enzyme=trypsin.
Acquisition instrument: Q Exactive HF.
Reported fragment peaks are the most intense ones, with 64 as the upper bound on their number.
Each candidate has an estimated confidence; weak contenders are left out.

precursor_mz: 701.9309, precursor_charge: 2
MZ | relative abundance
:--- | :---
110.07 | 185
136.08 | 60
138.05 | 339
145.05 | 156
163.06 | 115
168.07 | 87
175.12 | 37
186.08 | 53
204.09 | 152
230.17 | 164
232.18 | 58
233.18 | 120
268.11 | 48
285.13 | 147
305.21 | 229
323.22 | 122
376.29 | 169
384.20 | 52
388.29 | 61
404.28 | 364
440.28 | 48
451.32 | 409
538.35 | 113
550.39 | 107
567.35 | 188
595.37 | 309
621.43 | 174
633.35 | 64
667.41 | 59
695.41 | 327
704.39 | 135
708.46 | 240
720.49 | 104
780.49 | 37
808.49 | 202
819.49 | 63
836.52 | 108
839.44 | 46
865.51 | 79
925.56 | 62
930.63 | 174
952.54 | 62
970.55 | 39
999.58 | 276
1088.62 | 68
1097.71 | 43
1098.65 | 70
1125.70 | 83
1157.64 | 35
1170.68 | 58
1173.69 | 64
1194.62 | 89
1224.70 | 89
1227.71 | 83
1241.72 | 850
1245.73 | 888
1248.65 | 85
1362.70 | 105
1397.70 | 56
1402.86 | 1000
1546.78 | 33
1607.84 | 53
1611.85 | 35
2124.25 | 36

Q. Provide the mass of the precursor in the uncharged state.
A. 1401.847 Da; that is (m/z − 1.00728) times 2.

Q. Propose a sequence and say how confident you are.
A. {"[TMTpro]-VYQLGSK[TMTpro]": "99%"}

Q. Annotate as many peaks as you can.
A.
y1	451.32
y2	538.35
y3	595.37
y4	708.46
y5	836.52
y6	999.58
b1	404.28
b2	567.35
b3	695.41
b4	808.49
b5	865.51
b6	952.54
y5-NH3	819.49
a1	376.29
a3	667.41
a4	780.49
precursor	1402.86
imm Y	136.08
intact tag	305.21